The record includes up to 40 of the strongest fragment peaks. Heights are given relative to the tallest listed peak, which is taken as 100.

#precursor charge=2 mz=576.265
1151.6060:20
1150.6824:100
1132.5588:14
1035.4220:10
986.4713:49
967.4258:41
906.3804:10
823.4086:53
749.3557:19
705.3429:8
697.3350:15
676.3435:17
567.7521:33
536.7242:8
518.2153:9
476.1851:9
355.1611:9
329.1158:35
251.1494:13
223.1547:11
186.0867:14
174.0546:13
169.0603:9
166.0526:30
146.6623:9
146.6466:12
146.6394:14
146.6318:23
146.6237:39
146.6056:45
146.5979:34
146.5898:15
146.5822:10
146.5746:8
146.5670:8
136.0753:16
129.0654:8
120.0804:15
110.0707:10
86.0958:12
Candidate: HLPEQAFYM[+15.9949], 99%
Chemical formula: C53H74N12O15S | Explained intensity: 38% | Cleavages seen: 4 of 8 | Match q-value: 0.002 | Organism: Homo sapiens | Neutral mass: 1150.515 Da | Order taken from the database: H1-L2, P3-A6
Marked peaks:
166.0526 → y1
329.1158 → y2
476.1851 → y3
251.1494 → b2
676.3435 → b6
823.4086 → b7
986.4713 → b8
223.1547 → a2
567.7521 → prec-NH3++
355.1611 → internal PEQ
86.0958 → imm. L/I
110.0707 → imm. H
120.0804 → imm. F
136.0753 → imm. Y

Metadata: The sample was sourced from Homo sapiens. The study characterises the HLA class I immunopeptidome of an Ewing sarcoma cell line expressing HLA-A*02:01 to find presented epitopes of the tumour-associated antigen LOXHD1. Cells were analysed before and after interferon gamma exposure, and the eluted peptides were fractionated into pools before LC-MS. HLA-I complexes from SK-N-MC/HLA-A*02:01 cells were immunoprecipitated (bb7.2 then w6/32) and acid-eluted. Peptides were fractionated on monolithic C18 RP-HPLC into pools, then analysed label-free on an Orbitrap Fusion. Sample conditions: run type: fraction series; strain: SK-N-MC expressing HLA-A*02:01; material: cells; health: Ewing sarcoma; treatment: untreated; extract: HLA class I peptides (bb7.2 immunoprecipitation); fraction: 4. No protease was added before measurement. Instrument: Orbitrap Fusion.